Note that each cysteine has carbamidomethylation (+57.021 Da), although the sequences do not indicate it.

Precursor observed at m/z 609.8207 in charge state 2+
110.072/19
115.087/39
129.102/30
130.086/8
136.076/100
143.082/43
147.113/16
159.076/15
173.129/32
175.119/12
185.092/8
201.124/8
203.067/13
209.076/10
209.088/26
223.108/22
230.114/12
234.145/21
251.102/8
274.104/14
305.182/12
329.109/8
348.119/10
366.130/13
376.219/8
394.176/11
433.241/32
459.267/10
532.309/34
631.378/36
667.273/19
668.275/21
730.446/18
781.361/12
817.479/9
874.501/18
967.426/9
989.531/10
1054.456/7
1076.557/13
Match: AASDGSVVVGAASK [confident]
Cleavages seen: 12 of 13
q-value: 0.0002
Precursor neutral mass: 1217.627 Da
Fragment annotation: 147.113 y1, 234.145 y2, 305.182 y3, 376.219 y4, 433.241 y5, 532.309 y6, 631.378 y7, 730.446 y8, 817.479 y9, 874.501 y10, 989.531 y11, 1076.557 y12, 143.082 b2, 230.114 b3, 129.102 y1-H2O, 130.086 y1-NH3, 115.087 a2, 159.076 internal-AS, 203.067 internal-SD, 274.104 internal-ASD

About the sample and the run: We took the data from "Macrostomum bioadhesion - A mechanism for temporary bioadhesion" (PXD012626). The sample originates from Macrostomum lignano. The sample: strain: DV1; material: tail tissue; extract: deglycosylated. The peptides come from proteins digested with trypsin. Instrument: Q Exactive; fragmentation: HCD.